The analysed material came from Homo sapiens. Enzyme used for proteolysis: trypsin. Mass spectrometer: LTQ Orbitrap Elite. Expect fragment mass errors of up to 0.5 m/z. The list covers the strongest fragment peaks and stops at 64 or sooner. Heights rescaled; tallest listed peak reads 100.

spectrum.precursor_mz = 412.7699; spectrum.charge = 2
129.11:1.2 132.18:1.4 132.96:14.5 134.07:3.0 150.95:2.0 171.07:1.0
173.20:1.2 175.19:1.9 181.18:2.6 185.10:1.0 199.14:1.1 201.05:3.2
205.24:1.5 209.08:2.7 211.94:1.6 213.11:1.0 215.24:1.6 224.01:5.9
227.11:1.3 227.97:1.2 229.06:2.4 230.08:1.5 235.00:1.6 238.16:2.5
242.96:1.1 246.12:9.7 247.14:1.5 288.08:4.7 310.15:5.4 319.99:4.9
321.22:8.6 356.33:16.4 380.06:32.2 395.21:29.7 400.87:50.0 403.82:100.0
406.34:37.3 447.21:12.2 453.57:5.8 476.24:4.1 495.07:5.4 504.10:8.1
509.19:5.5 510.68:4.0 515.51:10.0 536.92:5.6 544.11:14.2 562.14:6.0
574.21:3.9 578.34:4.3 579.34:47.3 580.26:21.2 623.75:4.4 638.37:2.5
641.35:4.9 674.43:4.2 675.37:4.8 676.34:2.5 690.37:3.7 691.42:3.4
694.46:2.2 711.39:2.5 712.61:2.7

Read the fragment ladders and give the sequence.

Neutral mass 823.525 Da (precursor m/z 412.7699, 2+).

y fragments, read from the C-terminus, starting with one water and one proton (19.018):
y? 150.95: +131.93 = a gap of unknown composition
y? 321.22: +170.27 = a gap, perhaps A + V, or G + L/I
y? 579.34: +258.12 = perhaps E + E
y? 711.39: +132.05 = a gap of unknown composition
Intact peptide (MH+) less the final y ion: 113.14 = L/I

Take a proton (1.007) as the start and read the b series from the N-terminus:
b2 246.12: +245.11 = a gap, perhaps M + N
b4 504.10: +257.98 = perhaps E + E
b6 674.43: +170.33 = a gap, perhaps A + V, or G + L/I
Whole peptide (MH+, less water) minus the last b ion: 132.09 = a gap of unknown composition

These steps get as far as L<132.05><257.98><170.33><131.93>, leaving the gaps open. I and L are not distinguished.

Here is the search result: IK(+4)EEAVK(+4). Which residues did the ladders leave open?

K(+4) accounts for the 132.05 gap (calc. 132.120).
EE accounts for the 257.98 gap (calc. 258.085).
AV accounts for the 170.33 gap (calc. 170.106).
K(+4) accounts for the 131.93 gap (calc. 132.120).
Its calculated mass is 823.525 Da, and the precursor gives 823.525.

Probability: 0.98
Marked peaks: {"y(1)-H2O": 132.96, "y(1)": 150.95, "b(2)-NH3": 229.06, "b(2)": 246.12, "y(3)": 321.22, "y(6)^2": 356.33, "parent-H2O^2": 403.82, "b(4)": 504.10, "y(5)": 579.34, "y(5)+i": 580.26, "b(6)": 674.43, "y(6)-NH3": 694.46, "y(6)": 711.39}